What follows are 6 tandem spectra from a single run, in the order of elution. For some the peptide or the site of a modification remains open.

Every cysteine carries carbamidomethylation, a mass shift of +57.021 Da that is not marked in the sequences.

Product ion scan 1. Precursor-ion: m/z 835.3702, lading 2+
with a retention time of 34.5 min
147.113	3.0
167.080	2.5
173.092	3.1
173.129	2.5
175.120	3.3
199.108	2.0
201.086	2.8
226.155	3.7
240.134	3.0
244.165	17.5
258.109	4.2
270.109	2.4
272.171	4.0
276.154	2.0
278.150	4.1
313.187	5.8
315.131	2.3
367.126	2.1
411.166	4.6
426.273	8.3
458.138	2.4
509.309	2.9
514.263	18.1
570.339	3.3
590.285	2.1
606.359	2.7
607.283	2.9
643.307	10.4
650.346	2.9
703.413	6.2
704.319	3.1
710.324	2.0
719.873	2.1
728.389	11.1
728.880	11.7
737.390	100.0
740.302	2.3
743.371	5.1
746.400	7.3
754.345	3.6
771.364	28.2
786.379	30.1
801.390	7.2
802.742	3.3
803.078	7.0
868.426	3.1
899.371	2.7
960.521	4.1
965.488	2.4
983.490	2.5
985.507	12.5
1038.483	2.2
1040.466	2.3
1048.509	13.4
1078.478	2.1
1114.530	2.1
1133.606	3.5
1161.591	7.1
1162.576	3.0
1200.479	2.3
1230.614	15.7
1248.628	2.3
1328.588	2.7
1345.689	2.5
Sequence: RLEDEQPPT[Phospho]LS[Phospho]PK
Estimated probability: 0.99
Assigned peaks: {"y1": 147.113, "y2-H2O": 226.155, "y2": 244.165, "y3-H3PO4": 313.187, "y3": 411.166, "y4-H3PO4": 426.273, "b4": 514.263, "y5-H3PO4": 607.283, "b5": 643.307, "a6": 743.371, "b6-NH3": 754.345, "b6": 771.364, "p-H3PO4^2": 786.379, "y7-H3PO4": 801.390, "b7": 868.426, "y7": 899.371, "b9-H3PO4": 1048.509, "b10-H3PO4": 1161.591, "b11-H3PO4": 1328.588}

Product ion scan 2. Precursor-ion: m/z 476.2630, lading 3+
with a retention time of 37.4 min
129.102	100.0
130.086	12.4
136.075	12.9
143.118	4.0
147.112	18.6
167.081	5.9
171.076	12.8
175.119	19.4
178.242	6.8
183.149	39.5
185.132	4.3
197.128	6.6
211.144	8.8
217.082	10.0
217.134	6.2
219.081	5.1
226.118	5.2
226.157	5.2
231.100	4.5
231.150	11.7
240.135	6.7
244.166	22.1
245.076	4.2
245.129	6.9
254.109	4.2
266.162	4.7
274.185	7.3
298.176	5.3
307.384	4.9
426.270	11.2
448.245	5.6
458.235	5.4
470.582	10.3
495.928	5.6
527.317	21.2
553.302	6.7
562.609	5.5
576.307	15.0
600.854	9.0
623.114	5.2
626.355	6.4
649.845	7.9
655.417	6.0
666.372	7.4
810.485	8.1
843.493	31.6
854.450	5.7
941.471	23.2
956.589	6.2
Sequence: KFPISTTKIS[Phospho]PK
Estimated probability: 0.95
Assigned peaks: {"y1-H2O": 129.102, "y1-NH3": 130.086, "y1": 147.112, "y2-H2O": 226.157, "y2": 244.166, "y4-NH3^2": 254.109, "int PIS": 298.176, "y4-H3PO4": 426.270, "p-NH3^3": 470.582, "y10-H3PO4^2": 527.317, "y10^2": 576.307, "y11-H3PO4^2": 600.854, "y11^2": 649.845, "y6-H3PO4": 655.417, "y8-H3PO4": 843.493, "y7": 854.450, "y8": 941.471, "y9-H3PO4": 956.589}

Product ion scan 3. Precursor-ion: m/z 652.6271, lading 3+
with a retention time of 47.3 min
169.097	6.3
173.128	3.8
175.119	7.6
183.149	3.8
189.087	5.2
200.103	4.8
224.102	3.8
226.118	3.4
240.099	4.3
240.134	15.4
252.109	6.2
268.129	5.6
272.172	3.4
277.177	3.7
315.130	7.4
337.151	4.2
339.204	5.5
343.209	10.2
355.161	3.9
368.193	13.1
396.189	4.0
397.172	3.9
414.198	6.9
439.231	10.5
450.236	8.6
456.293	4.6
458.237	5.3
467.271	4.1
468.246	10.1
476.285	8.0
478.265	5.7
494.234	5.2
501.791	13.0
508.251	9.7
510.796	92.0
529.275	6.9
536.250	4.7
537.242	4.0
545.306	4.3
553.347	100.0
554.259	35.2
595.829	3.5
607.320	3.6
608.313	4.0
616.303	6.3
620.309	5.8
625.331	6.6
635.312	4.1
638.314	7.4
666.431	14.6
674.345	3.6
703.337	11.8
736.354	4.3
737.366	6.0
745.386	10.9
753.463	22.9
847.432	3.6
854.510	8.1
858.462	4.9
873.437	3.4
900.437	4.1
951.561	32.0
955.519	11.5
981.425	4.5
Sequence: S[Phospho]PSDSSTASTPIAEQIER
Estimated probability: 0.40
Also possible: SPSDSSTAS[Phospho]TPIAEQIER (0.15); SPSDSSTAST[Phospho]PIAEQIER (0.10); SPSDSS[Phospho]TASTPIAEQIER (0.05)
Assigned peaks for the leading candidate: {"y1": 175.119, "y8^2": 478.265, "y4": 545.306, "y5": 674.345, "y6": 745.386, "y7": 858.462, "y8": 955.519}

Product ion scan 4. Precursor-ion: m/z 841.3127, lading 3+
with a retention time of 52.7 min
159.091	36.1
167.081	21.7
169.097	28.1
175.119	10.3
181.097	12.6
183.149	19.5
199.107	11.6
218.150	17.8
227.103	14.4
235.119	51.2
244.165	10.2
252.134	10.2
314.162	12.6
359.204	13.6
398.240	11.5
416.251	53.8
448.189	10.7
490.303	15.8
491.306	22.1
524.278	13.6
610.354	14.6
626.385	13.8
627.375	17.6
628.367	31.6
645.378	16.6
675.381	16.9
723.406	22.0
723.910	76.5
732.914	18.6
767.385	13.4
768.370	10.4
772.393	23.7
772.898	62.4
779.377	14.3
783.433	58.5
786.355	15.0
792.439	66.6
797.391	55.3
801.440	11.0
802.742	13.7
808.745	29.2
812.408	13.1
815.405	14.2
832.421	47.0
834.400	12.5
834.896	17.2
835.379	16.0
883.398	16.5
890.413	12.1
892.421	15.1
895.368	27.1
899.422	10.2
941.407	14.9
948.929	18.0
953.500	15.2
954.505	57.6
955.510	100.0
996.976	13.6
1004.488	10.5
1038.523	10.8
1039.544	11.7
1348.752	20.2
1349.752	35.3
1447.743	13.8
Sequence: ECSEFGHSDTCWMPGQSS[Phospho]PSR
Estimated probability: 0.45
Also possible: ECSEFGHSDTCWMPGQS[Phospho]SPSR (0.15)
Assigned peaks for the leading candidate: {"imm(W)": 159.091, "y1": 175.119, "y3": 359.204, "y8^2": 448.189, "y8-H3PO4": 797.391, "y8": 895.368}

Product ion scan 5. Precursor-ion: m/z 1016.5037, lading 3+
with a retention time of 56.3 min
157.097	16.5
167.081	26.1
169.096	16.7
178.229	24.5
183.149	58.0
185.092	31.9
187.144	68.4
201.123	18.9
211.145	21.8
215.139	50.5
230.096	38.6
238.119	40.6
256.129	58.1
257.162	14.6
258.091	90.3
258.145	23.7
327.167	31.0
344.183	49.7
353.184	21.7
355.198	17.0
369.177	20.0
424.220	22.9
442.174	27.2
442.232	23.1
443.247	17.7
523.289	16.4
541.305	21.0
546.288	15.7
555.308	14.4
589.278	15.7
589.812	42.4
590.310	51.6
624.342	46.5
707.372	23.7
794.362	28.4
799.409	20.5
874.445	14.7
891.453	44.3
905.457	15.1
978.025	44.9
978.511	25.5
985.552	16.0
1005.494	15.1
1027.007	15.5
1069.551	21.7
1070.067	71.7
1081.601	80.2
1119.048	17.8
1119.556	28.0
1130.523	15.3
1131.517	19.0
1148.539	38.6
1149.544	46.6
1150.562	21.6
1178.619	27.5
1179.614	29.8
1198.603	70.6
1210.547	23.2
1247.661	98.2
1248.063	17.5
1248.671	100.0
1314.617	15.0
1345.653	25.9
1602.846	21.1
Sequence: VSSAPIPCPSPSPAPSAVPS[Phospho]PPKNVAAEQK
Estimated probability: 0.60
Assigned peaks: {"b2-H2O": 169.096, "b3-H2O": 256.129, "y2-H2O": 257.162, "y2-NH3": 258.145, "b4-H2O": 327.167, "int PSPA": 353.184, "int PSAV": 355.198, "int PSPS": 369.177, "b5-H2O": 424.220, "int PCPS": 442.174, "b5": 442.232, "int PAPSAV": 523.289, "y10^2": 541.305, "y5": 546.288, "b6": 555.308, "y12-H3PO4^2": 624.342, "y10": 1081.601, "y12": 1345.653}

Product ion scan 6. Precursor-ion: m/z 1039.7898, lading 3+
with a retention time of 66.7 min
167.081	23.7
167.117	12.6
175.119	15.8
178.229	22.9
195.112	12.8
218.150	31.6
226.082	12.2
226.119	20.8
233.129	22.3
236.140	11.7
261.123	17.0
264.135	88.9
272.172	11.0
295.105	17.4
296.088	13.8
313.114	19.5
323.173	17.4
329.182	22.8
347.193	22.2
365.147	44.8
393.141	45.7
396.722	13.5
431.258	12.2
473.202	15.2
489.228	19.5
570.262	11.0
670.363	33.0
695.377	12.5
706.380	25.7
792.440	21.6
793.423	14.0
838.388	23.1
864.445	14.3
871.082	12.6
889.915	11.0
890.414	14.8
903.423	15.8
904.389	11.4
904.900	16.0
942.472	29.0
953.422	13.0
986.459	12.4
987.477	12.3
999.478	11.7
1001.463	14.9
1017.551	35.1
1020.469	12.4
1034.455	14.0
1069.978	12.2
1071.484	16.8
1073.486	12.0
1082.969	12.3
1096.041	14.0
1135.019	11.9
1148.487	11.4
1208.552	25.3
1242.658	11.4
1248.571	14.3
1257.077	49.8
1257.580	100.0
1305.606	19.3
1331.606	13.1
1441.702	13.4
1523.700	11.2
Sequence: QDS[Phospho]PPPPYDTYPRPPSMSCASPYVEAK
Estimated probability: 0.90
Assigned peaks: {"y2": 218.150, "b2-H2O": 226.082, "b3-H3PO4": 313.114, "y3-H2O": 329.182, "y3": 347.193, "int PPYD": 473.202, "y6": 706.380, "y8": 864.445, "y19-NH3^2": 1069.978, "y21^2": 1208.552, "y22-NH3^2": 1248.571, "y22^2": 1257.077, "y22^2 iso1": 1257.580, "y23^2": 1305.606, "y14": 1523.700}

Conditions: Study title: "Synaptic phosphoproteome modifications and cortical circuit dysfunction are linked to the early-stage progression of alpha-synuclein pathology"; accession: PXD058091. The sample under study is from Mus musculus. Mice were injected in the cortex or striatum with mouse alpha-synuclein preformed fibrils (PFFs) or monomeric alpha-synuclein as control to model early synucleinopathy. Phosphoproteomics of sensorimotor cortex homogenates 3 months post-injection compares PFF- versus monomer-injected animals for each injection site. The sample: strain: C57; material: sensorimotor cortex homogenate; treatment: monomeric alpha-synuclein (control); time: 3 months post-injection; extract: phosphopeptide enrichment (PolyMAC). Proteins were proteolysed with trypsin. The instrument in this experiment was Orbitrap Fusion Lumos; ions were fragmented by HCD.